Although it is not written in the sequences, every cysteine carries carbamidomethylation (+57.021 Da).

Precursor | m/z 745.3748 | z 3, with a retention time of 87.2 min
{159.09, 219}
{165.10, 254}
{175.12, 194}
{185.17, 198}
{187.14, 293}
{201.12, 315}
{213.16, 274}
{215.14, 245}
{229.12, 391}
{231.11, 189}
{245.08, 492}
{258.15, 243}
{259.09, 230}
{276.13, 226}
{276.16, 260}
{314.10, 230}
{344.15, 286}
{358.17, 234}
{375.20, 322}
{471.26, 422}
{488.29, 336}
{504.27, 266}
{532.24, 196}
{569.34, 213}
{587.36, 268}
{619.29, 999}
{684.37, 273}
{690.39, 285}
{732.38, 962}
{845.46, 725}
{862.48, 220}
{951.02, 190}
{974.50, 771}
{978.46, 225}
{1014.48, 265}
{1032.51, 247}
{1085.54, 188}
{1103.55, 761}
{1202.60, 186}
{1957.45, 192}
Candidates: {"QFVLVDESNVEELIDEVEK": "secure, 99%"}
Mods: none; Stretches of unproven order: Q1-F2, D6-N9, E16-V17, E18-K19
Assigned peaks:
ion	m/z
y5	619.29
y6	732.38
y8	974.50
y9	1103.55
y7	845.46
int DE	245.08
b4-NH3	471.26
int VE	229.12
b4	488.29
b3	375.20
int VE-CO	201.12
int VDE	344.15
int VL	213.16
b6-H2O	684.37
b5	587.36
y4	504.27
b9-H2O	1014.48
y2	276.16
b9	1032.51
y2-H2O	258.15
b3-NH3	358.17
int EE	259.09
b2	276.13
b5-H2O	569.34
int VL-CO	185.17
y9-H2O	1085.54
y10	1202.60

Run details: Protease used: trypsin. MS2 fragmentation method: HCD.